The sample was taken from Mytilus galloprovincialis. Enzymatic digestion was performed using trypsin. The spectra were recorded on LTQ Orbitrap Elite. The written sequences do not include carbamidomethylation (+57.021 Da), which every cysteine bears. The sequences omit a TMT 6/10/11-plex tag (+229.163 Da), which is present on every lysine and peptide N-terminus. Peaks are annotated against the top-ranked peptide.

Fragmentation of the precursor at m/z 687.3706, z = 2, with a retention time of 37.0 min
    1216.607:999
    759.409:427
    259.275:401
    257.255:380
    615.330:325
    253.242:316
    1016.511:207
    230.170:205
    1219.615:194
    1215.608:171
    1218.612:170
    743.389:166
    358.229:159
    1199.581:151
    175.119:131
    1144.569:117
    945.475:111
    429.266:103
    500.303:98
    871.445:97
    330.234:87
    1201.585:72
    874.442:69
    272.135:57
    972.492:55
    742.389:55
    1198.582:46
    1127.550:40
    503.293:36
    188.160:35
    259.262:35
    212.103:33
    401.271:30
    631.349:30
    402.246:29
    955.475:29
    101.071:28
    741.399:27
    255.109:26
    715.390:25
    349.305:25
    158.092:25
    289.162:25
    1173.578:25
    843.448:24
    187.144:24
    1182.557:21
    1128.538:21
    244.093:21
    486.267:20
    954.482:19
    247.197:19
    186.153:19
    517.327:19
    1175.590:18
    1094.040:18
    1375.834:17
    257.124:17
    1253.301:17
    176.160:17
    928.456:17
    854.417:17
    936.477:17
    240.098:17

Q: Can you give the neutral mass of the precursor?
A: Mass (neutral) 1372.727 Da, computed as (m/z − 1.00728) × 2.

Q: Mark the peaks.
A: y1 +R at 175.119, y2 +N at 289.162, y3 +L at 402.246, y4 +T at 503.293, y5 +Q at 631.349, y6 +Q at 759.409, y7 +D at 874.442, y8 +A at 945.475, y9 +A at 1016.511, b1 +Q at 358.229, b2 +A at 429.266, b3 +A at 500.303, b4 +D at 615.330, b5 +Q at 743.389, b6 +Q at 871.445, b7 +T at 972.492, y1-NH3 at 158.092, y2-NH3 at 272.135, y4-NH3 at 486.267, y6-H2O at 741.399, y6-NH3 at 742.389, y8-NH3 at 928.456, b6-NH3 at 854.417, b7-H2O at 954.482, b7-NH3 at 955.475, a1 at 330.234, a2 at 401.271, a5 at 715.390, a6 at 843.448, Q immonium at 101.071, whole tag at 230.170

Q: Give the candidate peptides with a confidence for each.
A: QAADQQTLNR
Confidence: 99%

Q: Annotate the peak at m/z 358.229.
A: Assignment for m/z 358.229: b1, i.e. the first residue (Q), charge 1+.